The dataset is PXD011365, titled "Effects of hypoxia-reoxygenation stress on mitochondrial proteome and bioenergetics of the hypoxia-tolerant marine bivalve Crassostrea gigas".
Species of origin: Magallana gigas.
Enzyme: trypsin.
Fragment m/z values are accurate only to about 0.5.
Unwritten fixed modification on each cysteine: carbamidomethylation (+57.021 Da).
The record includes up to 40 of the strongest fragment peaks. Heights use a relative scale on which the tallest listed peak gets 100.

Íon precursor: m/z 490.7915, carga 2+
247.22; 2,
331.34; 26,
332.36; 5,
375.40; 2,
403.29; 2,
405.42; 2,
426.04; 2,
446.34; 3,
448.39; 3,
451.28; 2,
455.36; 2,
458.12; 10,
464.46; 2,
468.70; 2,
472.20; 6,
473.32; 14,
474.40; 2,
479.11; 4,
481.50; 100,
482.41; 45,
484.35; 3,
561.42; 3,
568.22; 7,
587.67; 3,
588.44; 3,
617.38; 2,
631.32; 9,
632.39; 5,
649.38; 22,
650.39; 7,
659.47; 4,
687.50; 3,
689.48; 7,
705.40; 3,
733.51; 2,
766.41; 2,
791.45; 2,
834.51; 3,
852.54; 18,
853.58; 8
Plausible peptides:
1) KYQLTVTK - secure, 98%
Modified residues: none
Calculated monoisotopic mass: 979.5702 Da
Intensity explained: 41%
Cleavages seen: 5 of 7
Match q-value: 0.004
Residues the ladder does not order: T5-V6, T7-K8
Peak identities:
y4+	448.39
y5+	561.42
y6+	689.48
y7+	852.54
b6+	733.51
b3-NH3+	403.29
b5-NH3+	617.38
precursor-H2O++	481.50
y7+ isotope	853.58